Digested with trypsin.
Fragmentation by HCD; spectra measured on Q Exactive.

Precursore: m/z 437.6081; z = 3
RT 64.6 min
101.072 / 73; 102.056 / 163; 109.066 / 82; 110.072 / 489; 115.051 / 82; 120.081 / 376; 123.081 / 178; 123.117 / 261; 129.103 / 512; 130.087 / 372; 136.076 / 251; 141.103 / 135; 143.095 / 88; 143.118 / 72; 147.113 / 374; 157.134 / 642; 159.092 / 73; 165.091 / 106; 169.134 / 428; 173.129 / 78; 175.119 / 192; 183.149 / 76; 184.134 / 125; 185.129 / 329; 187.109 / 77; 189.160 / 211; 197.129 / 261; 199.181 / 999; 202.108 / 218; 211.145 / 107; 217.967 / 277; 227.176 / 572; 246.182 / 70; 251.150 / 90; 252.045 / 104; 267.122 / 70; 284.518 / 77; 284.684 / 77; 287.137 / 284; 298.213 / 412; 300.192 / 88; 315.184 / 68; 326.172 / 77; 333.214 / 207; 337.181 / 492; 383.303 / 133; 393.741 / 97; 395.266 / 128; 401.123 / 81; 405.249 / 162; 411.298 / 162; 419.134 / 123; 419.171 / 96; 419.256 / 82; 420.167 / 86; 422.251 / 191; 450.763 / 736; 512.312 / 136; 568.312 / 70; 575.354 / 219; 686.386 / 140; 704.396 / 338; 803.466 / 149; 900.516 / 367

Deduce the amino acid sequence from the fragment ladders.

The precursor's neutral mass is 1309.802 Da, given m/z 437.6081 and charge 3+.

y series, read from the C-terminus, beginning at water plus a proton (19.018):
y1 147.113: +128.095 = K
y2 246.182: +99.069 = V
y3 333.214: +87.032 = S
y 575.354: +242.140 = maybe E + L/I, or K + N; order not shown
y 704.396: +129.042 = E
y 803.466: +99.070 = V
y 900.516: +97.050 = P
Subtract the last y ion from the whole peptide (MH+): 410.29 = an unresolved gap

The b ladder begins at 1.007 (a proton) and is read from the N-terminus:
b2 227.176: +226.169 = possibly L/I + L/I
b3 298.213: +71.037 = A
b4 411.298: +113.085 = L/I

From these steps alone: <gap 226.169>ALPVE<gap 242.140>SVK. L is written for L/I.

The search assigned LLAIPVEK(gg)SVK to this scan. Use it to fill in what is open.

LL accounts for the 226.169 gap (calc. 226.168).
K(gg) accounts for the 242.140 gap (calc. 242.138).
Calculated mass 1309.797 Da; observed 1309.802 Da.

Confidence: 0.99
Assignments: 102.056 (imm(E)) | 129.103 (y1-H2O) | 130.087 (y1-NH3) | 147.113 (y1) | 199.181 (a2) | 227.176 (b2) | 246.182 (y2) | 298.213 (b3) | 326.172 (internal-PVE) | 333.214 (y3) | 383.303 (a4) | 395.266 (internal-LAIP) | 411.298 (b4) | 450.763 (y7(2+)) | 568.312 (internal-PVEK(gg)) | 575.354 (y4) | 686.386 (y5-H2O) | 704.396 (y5) | 803.466 (y6) | 900.516 (y7)